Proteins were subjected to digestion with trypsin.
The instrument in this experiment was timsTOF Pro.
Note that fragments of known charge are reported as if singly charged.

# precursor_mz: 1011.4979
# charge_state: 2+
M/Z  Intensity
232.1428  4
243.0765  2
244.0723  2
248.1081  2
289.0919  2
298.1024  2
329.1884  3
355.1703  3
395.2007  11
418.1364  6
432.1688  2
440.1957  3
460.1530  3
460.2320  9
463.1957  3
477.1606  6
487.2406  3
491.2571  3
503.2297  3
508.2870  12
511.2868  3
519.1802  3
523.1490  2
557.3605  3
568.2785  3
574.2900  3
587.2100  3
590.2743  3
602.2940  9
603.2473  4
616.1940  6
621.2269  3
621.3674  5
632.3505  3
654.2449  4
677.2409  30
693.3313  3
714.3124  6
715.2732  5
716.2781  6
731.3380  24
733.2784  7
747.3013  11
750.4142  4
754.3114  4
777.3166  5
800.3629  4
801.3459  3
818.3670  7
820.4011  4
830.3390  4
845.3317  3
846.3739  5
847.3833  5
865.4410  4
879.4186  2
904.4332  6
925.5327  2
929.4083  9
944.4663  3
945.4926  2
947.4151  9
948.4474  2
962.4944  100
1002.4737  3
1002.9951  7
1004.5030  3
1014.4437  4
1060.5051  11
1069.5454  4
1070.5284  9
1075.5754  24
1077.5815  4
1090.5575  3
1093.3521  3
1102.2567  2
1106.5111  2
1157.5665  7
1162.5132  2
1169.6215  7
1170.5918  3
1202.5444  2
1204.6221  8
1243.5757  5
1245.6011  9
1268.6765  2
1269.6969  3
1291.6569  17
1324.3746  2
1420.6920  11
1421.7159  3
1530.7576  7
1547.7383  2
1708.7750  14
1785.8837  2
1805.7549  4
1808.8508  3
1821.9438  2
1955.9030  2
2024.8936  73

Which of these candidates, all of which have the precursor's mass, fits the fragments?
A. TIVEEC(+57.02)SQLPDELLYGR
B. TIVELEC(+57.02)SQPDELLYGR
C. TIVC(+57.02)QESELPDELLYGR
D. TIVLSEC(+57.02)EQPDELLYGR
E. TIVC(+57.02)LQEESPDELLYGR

Select C (TIVC(+57.02)QESELPDELLYGR). Matched b and y ions stand at 13 for A, 12 for B, 19 for C, 12 for D and 11 for E.

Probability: 99%
Fragment matches: 232.1428 y2; 395.2007 y3; 418.1364 internal C(+57.02)QE; 491.2571 y4-17; 508.2870 y4; 602.2940 b5; 621.3674 y5; 714.3124 b6-17; 731.3380 b6; 750.4142 y6; 800.3629 b7-18; 801.3459 b7-17; 818.3670 b7; 846.3739 y14-17(2+); 865.4410 y7; 904.4332 y15(2+); 929.4083 b8-18; 944.4663 y8-18; 947.4151 b8; 962.4944 y8; 1002.4737 prec-18(2+); 1002.9951 prec-17(2+); 1060.5051 b9; 1075.5754 y9; 1157.5665 b10; 1204.6221 y10; 1291.6569 y11; 1420.6920 y12; 1530.7576 y13-18; 1708.7750 y14